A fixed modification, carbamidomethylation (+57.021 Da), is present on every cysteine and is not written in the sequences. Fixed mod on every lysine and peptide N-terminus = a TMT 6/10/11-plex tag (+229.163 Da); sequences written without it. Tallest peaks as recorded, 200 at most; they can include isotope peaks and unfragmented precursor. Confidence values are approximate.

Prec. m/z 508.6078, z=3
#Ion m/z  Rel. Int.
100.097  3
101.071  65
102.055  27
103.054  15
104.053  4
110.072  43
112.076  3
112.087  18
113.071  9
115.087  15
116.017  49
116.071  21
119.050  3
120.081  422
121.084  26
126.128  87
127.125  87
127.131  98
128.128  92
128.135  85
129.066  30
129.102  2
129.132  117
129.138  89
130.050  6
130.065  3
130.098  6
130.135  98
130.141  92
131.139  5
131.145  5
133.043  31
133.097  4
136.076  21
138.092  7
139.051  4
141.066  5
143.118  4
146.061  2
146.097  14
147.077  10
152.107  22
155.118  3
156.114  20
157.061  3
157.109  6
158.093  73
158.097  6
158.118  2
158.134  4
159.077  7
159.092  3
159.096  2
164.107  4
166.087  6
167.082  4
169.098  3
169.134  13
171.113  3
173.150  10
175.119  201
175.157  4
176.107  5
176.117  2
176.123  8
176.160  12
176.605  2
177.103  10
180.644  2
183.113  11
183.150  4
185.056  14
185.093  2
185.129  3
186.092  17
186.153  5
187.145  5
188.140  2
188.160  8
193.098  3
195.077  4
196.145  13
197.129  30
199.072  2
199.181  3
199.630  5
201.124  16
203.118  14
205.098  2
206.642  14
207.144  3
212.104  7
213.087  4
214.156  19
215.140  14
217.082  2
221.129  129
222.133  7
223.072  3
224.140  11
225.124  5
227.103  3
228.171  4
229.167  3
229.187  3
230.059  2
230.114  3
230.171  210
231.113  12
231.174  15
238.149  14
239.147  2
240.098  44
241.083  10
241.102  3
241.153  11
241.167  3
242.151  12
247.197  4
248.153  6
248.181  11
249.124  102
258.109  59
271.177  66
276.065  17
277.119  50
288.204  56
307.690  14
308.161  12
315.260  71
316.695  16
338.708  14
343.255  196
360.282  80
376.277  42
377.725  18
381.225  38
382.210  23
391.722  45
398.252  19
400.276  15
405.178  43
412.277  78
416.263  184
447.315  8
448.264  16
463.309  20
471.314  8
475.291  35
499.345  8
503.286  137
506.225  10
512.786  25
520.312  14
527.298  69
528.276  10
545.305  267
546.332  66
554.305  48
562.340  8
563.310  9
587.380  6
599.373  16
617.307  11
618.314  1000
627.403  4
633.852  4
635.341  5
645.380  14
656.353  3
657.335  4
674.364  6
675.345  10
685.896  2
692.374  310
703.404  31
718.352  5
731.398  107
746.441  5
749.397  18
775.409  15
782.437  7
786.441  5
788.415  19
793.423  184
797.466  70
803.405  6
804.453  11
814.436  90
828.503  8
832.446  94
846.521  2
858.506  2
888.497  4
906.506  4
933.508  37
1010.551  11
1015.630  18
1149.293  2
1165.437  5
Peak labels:
| m/z | ion |
|---|---|
| 175.119 | y1 |
| 288.204 | y2 |
| 416.263 | y3 |
| 545.305 | y4 |
| 692.374 | y5 |
| 793.423 | y6 |
| 906.506 | y7 |
| 343.255 | b1 |
| 503.286 | b2 |
| 618.314 | b3 |
| 731.398 | b4 |
| 832.446 | b5 |
| 157.109 | y1-H2O |
| 158.093 | y1-NH3 |
| 271.177 | y2-NH3 |
| 398.252 | y3-H2O |
| 527.298 | y4-H2O |
| 528.276 | y4-NH3 |
| 674.364 | y5-H2O |
| 675.345 | y5-NH3 |
| 775.409 | y6-H2O |
| 888.497 | y7-H2O |
| 814.436 | b5-H2O |
| 315.260 | a1 |
| 475.291 | a2 |
| 703.404 | a4 |
| 804.453 | a5 |
| 187.145 | int LT-CO |
| 197.129 | int LT-H2O |
| 214.156 | int QI-CO |
| 215.140 | int LT |
| 221.129 | int TF-CO |
| 230.114 | int EQ-CO |
| 231.113 | int TF-H2O |
| 240.098 | int EQ-H2O |
| 242.151 | int QI |
| 249.124 | int TF |
| 258.109 | int EQ |
| 276.065 | int CD |
| 277.119 | int FE |
| 405.178 | int FEQ |
| 506.225 | int TFEQ |
| 101.071 | immonium Q |
| 102.055 | immonium E |
| 112.087 | immonium R-NH3 |
| 120.081 | immonium F |
| 133.043 | immonium C(cam) |
| 230.171 | cleaved tag |
| 126.128 | tag reporter |
| 127.125 | tag reporter |
| 127.131 | tag reporter |
| 128.128 | tag reporter |
| 128.135 | tag reporter |
| 129.132 | tag reporter |
| 129.138 | tag reporter |
| 130.135 | tag reporter |
| 130.141 | tag reporter |
| 131.139 | tag reporter |
| 131.145 | tag reporter |
| 121.084 | immonium F 13C |
| 222.133 | int TF-CO 13C |
| 231.174 | cleaved tag 13C |
| 241.102 | int EQ-H2O 13C |
Best candidate: LCDLTFEQIR (confidence 99%)
Molecular formula: C64[13C]4H111N16[15N]O20S
Matched intensity: 77%
Backbone bonds with an ion: 9 of 9
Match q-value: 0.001
Measured neutral mass: 1522.802 Da

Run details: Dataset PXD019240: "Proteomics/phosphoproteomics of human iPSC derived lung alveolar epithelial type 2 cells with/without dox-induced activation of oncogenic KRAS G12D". The sample material stems from Homo sapiens. Recorded for this sample: strain: iPSC line with NKX2-1 GFP and SFTPC tdTomato reporters; material: iPSC-derived alveolar epithelial type 2 cells; genotype: doxycycline-inducible KRAS G12D in AAVS1; extract: whole proteome; tmt mix: doxycycline vs vehicle. The sample was digested using trypsin. Source instrument: Q Exactive HF-X. These are deconvoluted peaks, so an ion of higher charge, the precursor included, can appear at its 1+ m/z.